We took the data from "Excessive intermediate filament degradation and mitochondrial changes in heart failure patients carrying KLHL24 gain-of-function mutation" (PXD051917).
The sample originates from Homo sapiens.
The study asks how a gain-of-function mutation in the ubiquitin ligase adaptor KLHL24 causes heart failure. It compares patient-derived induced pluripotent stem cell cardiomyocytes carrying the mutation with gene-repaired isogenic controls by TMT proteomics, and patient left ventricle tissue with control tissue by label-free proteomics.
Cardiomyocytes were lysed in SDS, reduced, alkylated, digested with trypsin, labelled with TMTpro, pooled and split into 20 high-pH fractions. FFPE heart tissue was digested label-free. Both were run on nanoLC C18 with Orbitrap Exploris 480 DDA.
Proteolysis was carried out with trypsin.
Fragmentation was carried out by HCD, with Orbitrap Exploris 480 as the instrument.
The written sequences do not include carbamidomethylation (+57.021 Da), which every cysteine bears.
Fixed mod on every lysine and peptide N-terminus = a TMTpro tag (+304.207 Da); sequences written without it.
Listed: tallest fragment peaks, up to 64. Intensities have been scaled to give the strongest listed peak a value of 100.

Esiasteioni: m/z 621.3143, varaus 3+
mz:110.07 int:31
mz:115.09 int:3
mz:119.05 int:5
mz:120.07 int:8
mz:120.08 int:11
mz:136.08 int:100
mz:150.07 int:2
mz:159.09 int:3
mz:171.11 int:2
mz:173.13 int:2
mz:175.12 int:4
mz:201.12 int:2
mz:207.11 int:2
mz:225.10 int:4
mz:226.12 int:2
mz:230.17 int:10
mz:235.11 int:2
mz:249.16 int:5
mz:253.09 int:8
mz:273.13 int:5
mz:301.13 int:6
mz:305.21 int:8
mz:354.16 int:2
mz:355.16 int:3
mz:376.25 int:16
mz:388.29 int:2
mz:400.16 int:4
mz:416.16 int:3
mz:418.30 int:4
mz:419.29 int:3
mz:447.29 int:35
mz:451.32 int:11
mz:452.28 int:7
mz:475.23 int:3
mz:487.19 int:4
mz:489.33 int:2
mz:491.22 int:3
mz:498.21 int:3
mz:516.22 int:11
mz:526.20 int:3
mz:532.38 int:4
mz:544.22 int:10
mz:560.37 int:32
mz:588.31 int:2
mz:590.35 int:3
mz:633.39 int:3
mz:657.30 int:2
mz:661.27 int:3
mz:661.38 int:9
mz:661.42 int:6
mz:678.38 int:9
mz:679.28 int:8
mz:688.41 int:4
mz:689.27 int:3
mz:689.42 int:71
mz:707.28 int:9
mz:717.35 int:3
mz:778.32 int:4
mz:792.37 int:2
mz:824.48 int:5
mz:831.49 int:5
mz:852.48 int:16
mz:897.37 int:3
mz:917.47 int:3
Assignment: AALEYLGSFDHYAT, probability 0.99
Molecular formula: C80[13C]7H125N17[15N]2O26
Calculated monoisotopic mass: 1860.9219 Da
Precursor mass error: -0.4 ppm
Matched intensity: 70%
Bonds covered: 8 of 13
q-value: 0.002
Interpreted peaks:
120.07: y1
491.22: y4
897.37: y8
376.25: b1
447.29: b2
560.37: b3
689.42: b4
852.48: b5
419.29: a2
532.38: a3
661.42: a4
824.48: a5
171.11: LG internal
207.11: SF-CO internal
225.10: DH-CO internal
235.11: SF internal
253.09: DH internal
273.13: HY-CO internal
301.13: HY internal
400.16: FDH internal
416.16: DHY internal
487.19: SFDH internal
110.07: immonium H
120.08: immonium F
136.08: immonium Y
305.21: tag ion